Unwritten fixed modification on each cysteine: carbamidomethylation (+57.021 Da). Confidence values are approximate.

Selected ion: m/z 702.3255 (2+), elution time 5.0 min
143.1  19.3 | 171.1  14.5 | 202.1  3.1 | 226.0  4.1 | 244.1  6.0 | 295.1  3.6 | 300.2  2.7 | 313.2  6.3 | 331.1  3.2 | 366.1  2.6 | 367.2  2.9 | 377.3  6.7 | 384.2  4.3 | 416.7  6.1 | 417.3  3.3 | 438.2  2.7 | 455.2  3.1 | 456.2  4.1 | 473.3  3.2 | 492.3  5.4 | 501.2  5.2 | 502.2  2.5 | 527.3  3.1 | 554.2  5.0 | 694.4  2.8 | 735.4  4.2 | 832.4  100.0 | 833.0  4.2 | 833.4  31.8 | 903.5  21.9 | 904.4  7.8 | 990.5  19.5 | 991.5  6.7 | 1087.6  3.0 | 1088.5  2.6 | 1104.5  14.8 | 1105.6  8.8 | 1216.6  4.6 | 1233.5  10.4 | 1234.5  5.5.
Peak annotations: y3 +TTR at 377.3, y4 +D at 492.3, y6 +NE at 735.4, y7 +P at 832.4, y7(2+) at 416.7, y8 +A at 903.5, y9 +S at 990.5, y10 +N at 1104.5, y11 +E at 1233.5, b2 +AV at 171.1, b3 +E at 300.2, b5 +NS at 501.2, y11-17 at 1216.6, b6-18 at 554.2, a2 at 143.1, a5 at 473.3, y8 isotope at 904.4, y9 isotope at 991.5, y10 isotope at 1105.6, y11 isotope at 1234.5
Call: AVENSAPNEDTTR
Probability correct: 99%
Elemental formula: C55H90N18O25; Intensity explained: 73%; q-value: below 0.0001; Neutral mass: 1402.636 Da; Order not shown by the fragments: A1-V2, N8-E9, T11-R13

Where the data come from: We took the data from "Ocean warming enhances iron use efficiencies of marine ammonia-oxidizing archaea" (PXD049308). Organism(s): Nitrosopumilus maritimus SCM1. Sample conditions: strain: SCM1; material: whole cells; medium: trace metal clean medium with 1 mM ammonia. Proteins were subjected to digestion with trypsin. What were the spectra measured on? Orbitrap Fusion. Fragment m/z values are accurate only to about 0.5.